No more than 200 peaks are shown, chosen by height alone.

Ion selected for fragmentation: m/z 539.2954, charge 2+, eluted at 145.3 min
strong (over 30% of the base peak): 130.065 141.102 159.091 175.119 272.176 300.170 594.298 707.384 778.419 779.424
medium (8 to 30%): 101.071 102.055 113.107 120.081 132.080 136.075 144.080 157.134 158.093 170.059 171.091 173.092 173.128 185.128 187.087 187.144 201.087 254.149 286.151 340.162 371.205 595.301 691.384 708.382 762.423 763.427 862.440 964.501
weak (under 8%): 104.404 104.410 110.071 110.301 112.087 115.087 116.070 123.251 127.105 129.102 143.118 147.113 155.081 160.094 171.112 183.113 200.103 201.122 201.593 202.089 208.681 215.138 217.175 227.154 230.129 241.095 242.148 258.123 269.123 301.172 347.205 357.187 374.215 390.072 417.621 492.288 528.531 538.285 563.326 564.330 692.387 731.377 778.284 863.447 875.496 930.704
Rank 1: LWALGYAQR
How sure: very high, 99%
Modifications: none
Molecular formula: C51H76N14O12
Precursor error: -0.4 ppm
Share of listed intensity explained: 44%
From protein: Leucine--tRNA ligase (leuS, Q7WH33)
Position in protein: 693-701
Taxon: Bordetella bronchiseptica
Observed mass: 1076.576 Da
Residues the ladder does not order: G5-Y6, A7-Q8
Peak labels:
101.071  imm Q
112.087  imm R-NH3
136.075  imm Y
158.093  y1-NH3
159.091  imm W
160.094  imm W M+1
175.119  y1
242.148  int ALG
272.176  a2
286.151  y2-NH3
300.170  b2
301.172  b2 M+1
357.187  y3-NH3
371.205  b3
374.215  y3
594.298  y5
595.301  y5 M+1
707.384  y6
708.382  y6 M+1
778.419  y7
779.424  y7 M+1
964.501  y8

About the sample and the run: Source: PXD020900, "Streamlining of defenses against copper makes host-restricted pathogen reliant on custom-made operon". Derived from Bordetella bronchiseptica. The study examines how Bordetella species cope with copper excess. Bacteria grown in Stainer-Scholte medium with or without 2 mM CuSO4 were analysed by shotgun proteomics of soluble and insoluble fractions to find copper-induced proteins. Recorded for this sample: material: cells; medium: Stainer-Scholte medium. Digestion protease: trypsin. The data come from Q Exactive.